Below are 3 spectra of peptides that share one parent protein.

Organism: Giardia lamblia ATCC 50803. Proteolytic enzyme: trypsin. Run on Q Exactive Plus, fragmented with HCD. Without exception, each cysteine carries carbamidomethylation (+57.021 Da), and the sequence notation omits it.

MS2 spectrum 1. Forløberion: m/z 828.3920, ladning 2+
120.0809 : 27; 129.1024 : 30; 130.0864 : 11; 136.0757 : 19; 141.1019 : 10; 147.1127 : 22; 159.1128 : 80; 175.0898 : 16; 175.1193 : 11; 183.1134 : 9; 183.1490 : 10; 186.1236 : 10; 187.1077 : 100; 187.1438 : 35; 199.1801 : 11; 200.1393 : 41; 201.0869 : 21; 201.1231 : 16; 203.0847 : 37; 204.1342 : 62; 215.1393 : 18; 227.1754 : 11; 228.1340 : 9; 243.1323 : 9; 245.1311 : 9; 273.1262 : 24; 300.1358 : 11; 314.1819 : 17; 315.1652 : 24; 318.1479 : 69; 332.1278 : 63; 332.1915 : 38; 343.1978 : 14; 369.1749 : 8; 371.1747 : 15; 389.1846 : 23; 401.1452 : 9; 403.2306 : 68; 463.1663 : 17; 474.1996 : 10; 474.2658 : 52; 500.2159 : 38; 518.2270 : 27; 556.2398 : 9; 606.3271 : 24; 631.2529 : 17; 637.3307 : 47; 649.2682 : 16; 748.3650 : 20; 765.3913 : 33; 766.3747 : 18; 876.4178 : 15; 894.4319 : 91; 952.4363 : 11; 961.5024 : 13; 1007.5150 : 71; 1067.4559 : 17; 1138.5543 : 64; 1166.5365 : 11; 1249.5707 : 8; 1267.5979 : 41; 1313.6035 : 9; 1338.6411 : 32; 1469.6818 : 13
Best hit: SVMAEMIEQYAAQGK, 99%
Annotated peaks: 129.1024 (y(1)-H2O), 130.0864 (y(1)-NH3), 136.0757 (imm. Y), 147.1127 (y(1)), 159.1128 (a(2)), 175.0898 (internal MA-CO), 186.1236 (y(2)-H2O), 187.1077 (b(2)), 201.0869 (internal AE), 203.0847 (internal MA), 204.1342 (y(2)), 215.1393 (internal IE-CO), 243.1323 (internal IE), 245.1311 (internal MI), 300.1358 (b(3)-H2O), 314.1819 (y(3)-H2O), 315.1652 (y(3)-NH3), 318.1479 (b(3)), 332.1278 (internal MAE), 332.1915 (y(3)), 371.1747 (b(4)-H2O), 389.1846 (b(4)), 403.2306 (y(4)), 463.1663 (internal MAEM), 474.2658 (y(5)), 500.2159 (b(5)-H2O), 518.2270 (b(5)), 631.2529 (b(6)-H2O), 637.3307 (y(6)), 649.2682 (b(6)), 748.3650 (y(7)-NH3), 765.3913 (y(7)), 876.4178 (y(8)-H2O), 894.4319 (y(8)), 1007.5150 (y(9)), 1138.5543 (y(10)), 1267.5979 (y(11)), 1338.6411 (y(12)), 1469.6818 (y(13))

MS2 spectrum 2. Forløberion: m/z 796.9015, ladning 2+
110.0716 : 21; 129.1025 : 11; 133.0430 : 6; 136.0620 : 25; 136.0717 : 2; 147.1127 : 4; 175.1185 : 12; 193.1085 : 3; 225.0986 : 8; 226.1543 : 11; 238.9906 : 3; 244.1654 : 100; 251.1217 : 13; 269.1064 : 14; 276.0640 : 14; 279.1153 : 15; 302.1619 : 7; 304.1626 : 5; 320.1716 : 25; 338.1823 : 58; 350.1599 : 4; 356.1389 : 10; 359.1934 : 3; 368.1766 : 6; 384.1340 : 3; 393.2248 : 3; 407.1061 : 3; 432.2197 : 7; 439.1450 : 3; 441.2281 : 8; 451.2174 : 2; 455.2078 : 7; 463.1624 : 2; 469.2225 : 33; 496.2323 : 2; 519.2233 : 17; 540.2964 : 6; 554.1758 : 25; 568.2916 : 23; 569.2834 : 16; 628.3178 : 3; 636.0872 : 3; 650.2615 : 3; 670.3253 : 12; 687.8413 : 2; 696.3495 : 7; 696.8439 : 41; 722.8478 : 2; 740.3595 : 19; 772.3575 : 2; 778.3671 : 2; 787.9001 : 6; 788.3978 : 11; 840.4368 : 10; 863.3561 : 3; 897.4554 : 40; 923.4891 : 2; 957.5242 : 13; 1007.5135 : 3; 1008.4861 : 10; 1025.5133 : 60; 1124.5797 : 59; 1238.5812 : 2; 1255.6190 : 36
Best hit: ISHMVQGGLTHQER, 99%
Annotated peaks: 110.0716 (imm. H), 175.1185 (y(1)), 225.0986 (internal SH), 269.1064 (internal HM), 304.1626 (y(2)), 320.1716 (b(3)-H2O), 338.1823 (b(3)), 356.1389 (internal SHM), 368.1766 (internal HMV), 432.2197 (y(3)), 441.2281 (a(4)), 451.2174 (b(4)-H2O), 455.2078 (internal SHMV), 469.2225 (b(4)), 496.2323 (internal HMVQ), 540.2964 (a(5)), 568.2916 (b(5)), 569.2834 (y(4)), 628.3178 (y(11)++), 670.3253 (y(5)), 687.8413 (y(12)-H2O++), 696.3495 (b(6)), 696.8439 (y(12)++), 740.3595 (y(13)++), 787.9001 (p-H2O++), 788.3978 (p-H2O++ M+1), 840.4368 (y(7)), 897.4554 (y(8)), 1008.4861 (y(9)-NH3), 1025.5133 (y(9)), 1124.5797 (y(10)), 1255.6190 (y(11))

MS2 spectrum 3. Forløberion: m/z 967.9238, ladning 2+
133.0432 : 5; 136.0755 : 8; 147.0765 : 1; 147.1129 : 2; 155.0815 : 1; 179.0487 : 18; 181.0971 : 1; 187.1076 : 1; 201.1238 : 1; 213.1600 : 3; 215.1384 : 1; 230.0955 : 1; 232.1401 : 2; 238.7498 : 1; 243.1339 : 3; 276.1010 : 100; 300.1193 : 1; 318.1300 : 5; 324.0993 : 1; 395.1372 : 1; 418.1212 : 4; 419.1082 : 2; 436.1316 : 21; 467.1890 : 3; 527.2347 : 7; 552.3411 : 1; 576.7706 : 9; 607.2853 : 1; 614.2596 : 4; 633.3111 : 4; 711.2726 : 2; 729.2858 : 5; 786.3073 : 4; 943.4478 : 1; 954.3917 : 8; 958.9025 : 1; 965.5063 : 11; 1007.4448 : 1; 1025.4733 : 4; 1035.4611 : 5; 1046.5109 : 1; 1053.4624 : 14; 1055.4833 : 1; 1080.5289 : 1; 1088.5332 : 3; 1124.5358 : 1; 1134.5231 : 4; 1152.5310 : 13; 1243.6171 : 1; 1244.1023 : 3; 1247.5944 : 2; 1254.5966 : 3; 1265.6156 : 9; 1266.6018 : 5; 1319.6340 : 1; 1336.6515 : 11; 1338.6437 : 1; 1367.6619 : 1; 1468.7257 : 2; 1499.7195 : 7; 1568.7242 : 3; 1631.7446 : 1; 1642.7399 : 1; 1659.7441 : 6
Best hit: EAEHFDGPAVVLAYCPC, 99%
Annotated peaks: 133.0432 (imm. C(cam)), 136.0755 (imm. Y), 155.0815 (internal GP), 179.0487 (y(1)), 213.1600 (internal VL), 276.1010 (y(2)), 324.0993 (internal YC), 395.1372 (internal AYC), 418.1212 (y(3)-H2O), 436.1316 (y(3)), 467.1890 (b(4)), 527.2347 (b(10)++), 576.7706 (b(11)++), 614.2596 (b(5)), 633.3111 (b(12)++), 711.2726 (b(6)-H2O), 729.2858 (b(6)), 786.3073 (b(7)), 954.3917 (b(9)), 1025.4733 (a(10)), 1035.4611 (b(10)-H2O), 1053.4624 (b(10)), 1124.5358 (a(11)), 1134.5231 (b(11)-H2O), 1152.5310 (b(11)), 1247.5944 (b(12)-H2O), 1265.6156 (b(12)), 1336.6515 (b(13)), 1499.7195 (b(14)), 1631.7446 (a(15)), 1659.7441 (b(15))

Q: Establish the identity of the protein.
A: pyruvate dehydrogenase (NADP(+)) (GL50803_00114609, E2RTZ1, Giardia intestinalis).

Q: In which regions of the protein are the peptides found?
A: SVMAEMIEQYAAQGK (39-53), EAEHFDGPAVVLAYCPC (1131-1147), ISHMVQGGLTHQER (1148-1161).

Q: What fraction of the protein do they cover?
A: covered=46; length=1253 residues; coverage=4%